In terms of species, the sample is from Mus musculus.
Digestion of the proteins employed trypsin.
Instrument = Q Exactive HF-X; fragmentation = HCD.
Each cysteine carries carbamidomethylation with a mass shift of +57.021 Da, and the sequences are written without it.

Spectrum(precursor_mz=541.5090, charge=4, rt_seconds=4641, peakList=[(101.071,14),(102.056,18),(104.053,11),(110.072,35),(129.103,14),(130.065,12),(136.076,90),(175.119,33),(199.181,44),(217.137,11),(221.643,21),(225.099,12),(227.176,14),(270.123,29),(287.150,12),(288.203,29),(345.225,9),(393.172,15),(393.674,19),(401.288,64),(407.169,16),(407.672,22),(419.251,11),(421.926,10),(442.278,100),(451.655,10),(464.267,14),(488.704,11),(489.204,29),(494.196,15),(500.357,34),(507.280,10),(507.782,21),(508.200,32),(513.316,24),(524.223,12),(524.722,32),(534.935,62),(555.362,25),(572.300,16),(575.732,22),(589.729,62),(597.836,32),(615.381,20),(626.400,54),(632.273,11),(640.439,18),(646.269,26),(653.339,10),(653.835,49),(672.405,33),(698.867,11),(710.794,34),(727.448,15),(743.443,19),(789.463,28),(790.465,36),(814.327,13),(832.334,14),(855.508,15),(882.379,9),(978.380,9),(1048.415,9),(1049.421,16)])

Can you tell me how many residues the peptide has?
It contains 18 residues.

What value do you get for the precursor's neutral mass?
A neutral mass of 2162.007 Da follows from (m/z − 1.00728) × 4.

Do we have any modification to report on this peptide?
No modifications to list.

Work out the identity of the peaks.
y(1) 175.119, y(2) 288.203, y(3) 401.288, y(4) 500.357, y(5) 615.381, y(6) 672.405, y(7) 743.443, b(7)(2+) 451.655, b(8)(2+) 508.200, b(9)(2+) 589.729, b(10)(2+) 646.269, b(11)(2+) 710.794, b(14)(2+) 832.334, imm(E) 102.056, imm(H) 110.072, imm(Y) 136.076

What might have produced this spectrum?
CSCYHHGLYLEAGDVILR, secure
Probably co-isolated: QWYESHYALPLGR, 3+, precursor 540.60. Ions: y(3) 345.225, y(4) 442.278, y(5) 555.362, y(6) 626.400, y(7) 789.463